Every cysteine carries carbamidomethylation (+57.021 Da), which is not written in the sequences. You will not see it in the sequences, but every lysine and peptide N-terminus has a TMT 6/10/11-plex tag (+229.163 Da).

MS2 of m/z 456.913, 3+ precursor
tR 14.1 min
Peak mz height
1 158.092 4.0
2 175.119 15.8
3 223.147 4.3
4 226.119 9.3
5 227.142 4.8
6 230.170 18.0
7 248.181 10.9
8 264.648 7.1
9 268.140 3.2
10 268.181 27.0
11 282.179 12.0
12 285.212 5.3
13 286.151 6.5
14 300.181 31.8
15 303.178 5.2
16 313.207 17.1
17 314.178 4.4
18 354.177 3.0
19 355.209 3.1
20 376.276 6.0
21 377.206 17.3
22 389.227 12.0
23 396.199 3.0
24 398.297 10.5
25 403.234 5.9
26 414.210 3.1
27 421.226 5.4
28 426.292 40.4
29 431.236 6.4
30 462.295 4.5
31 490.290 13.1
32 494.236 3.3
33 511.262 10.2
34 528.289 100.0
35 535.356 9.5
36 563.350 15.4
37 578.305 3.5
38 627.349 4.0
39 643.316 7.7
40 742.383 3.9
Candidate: M[Oxidation]LHVDPQQR (99%)
Modifications: oxidation on M1
Calculated mass: 1367.7183 Da
Intensity explained: 64%
Species: Rattus norvegicus
Precursor neutral mass: 1367.717 Da
Peak identities:
y1: 175.119
y2: 303.178
y3: 431.236
y4: 528.289
y4(2+): 264.648
y5: 643.316
y6: 742.383
b1: 377.206
b2: 490.290
b3: 627.349
b3(2+): 314.178
b5(2+): 421.226
y1-NH3: 158.092
y2-NH3: 286.151
y3-NH3: 414.210
y4-NH3: 511.262
b2-CH4SO: 426.292
b3-CH4SO: 563.350
a2: 462.295
int PQ: 226.119
int PQQ: 354.177
whole tag: 230.170

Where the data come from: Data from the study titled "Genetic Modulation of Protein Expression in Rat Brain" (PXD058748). Source organism: Rattus norvegicus. Conditions of this sample: material: whole brain. For digestion, trypsin was used. Mass spectrometer Orbitrap Fusion, fragmentation HCD.